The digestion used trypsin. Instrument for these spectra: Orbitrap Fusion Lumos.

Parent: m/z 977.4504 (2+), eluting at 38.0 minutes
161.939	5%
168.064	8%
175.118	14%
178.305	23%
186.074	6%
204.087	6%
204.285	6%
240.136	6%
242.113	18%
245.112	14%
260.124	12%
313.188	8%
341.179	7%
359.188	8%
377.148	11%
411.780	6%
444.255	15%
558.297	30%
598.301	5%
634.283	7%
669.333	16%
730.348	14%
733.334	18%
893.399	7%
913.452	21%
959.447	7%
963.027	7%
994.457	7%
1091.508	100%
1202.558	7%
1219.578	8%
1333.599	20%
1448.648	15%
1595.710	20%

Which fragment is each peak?
175.118 = y1 +R, 444.255 = y4 +PTA, 558.297 = y5 +N, 730.348 = y7 +GD, 893.399 = y8 +Y, 994.457 = y9 +T, 1091.508 = y10 +P, 1219.578 = y11 +Q, 1333.599 = y12 +N, 1448.648 = y13 +D, 1595.710 = y14 +F, 260.124 = b3 +TGT, 359.188 = b4 +V, 1202.558 = y11-NH3, 242.113 = b3-H2O, 341.179 = b4-H2O

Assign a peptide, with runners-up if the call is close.
TGTVFDNQPTYGDNPTAR
Assignment confidence: 0.99

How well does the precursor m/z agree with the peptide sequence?
A theoretical m/z of 977.4505 puts the error at -0.1 ppm.

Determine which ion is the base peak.
m/z 1091.508, ion y10, the last 10 residues (PTYGDNPTAR), charge 1+.

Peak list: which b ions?
b3 and b4.